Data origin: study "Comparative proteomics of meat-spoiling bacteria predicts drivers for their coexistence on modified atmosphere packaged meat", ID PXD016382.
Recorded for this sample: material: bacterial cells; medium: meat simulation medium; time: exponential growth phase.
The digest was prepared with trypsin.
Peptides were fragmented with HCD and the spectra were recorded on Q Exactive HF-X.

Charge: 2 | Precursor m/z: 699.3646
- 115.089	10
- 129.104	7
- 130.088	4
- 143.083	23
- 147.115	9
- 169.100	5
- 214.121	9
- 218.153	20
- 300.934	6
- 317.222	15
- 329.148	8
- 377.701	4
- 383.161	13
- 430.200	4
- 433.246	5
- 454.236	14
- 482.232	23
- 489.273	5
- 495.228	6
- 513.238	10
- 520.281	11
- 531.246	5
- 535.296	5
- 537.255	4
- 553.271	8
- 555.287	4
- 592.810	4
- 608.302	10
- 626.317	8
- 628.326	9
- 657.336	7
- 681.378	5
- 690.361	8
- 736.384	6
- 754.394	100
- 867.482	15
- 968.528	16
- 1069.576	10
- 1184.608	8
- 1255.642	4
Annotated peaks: 147.115 (y_1 +K), 218.153 (y_2 +A), 433.246 (y_5 +SGA), 520.281 (y_6 +S), 657.336 (y_7 +H), 754.394 (y_8 +P), 377.701 (y_8²⁺), 867.482 (y_9 +L), 968.528 (y_10 +T), 1069.576 (y_11 +T), 535.296 (y_11²⁺), 1184.608 (y_12 +N[+0.9840]), 592.810 (y_12²⁺), 1255.642 (y_13 +A), 628.326 (y_13²⁺), 143.083 (b_2 +AA), 214.121 (b_3 +A), 329.148 (b_4 +N[+0.9840]), 430.200 (b_5 +T), 531.246 (b_6 +T), 129.104 (y_1-H2O), 130.088 (y_1-NH3), 736.384 (y_8-H2O), 513.238 (b_6-H2O), 626.317 (b_7-H2O), 115.089 (a_2), 690.361 (precursor-H2O²⁺)
Candidate peptides:
- AAAN[+0.9840]TTLPHSSGAAK 0.99
Formula: C58H96N18O22 | Matched intensity: 74% | Bonds covered: 11 of 14 | Stretches of unproven order: S11-A13